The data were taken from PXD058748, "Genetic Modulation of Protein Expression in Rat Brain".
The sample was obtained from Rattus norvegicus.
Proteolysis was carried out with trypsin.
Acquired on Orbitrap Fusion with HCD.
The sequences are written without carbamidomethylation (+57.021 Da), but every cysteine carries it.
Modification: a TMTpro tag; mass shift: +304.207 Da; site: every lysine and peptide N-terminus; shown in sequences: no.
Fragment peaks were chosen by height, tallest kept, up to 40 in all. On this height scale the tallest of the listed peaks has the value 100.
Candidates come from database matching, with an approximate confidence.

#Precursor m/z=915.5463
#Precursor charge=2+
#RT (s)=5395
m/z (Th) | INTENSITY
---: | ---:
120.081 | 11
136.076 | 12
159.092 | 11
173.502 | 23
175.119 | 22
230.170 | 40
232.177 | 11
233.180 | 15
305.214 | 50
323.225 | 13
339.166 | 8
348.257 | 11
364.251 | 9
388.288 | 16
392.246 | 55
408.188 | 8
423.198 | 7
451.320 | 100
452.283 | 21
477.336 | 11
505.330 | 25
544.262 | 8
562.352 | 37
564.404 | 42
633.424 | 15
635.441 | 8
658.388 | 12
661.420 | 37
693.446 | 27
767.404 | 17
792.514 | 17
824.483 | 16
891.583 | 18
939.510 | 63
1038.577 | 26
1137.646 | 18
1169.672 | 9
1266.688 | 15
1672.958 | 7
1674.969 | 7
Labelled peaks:
mz,ion
451.320,y1+ +K
564.404,y2+ +L
693.446,y3+ +E
792.514,y4+ +V
891.583,y5+ +V
1169.672,y7+ +YD
392.246,b1+ +S
505.330,b2+ +I
562.352,b3+ +G
661.420,b4+ +V
824.483,b5+ +Y
939.510,b6+ +D
1038.577,b7+ +V
1137.646,b8+ +V
1266.688,b9+ +E
364.251,a1+
477.336,a2+
633.424,a4+
136.076,imm. Y
305.214,tag ion
Call: SIGVYDVVELK 99%
Elemental formula: C72[13C]14H142N14[15N]4O24; Monoisotopic mass: 1829.0795 Da; Matched intensity: 69%; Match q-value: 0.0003; Order taken from the database: none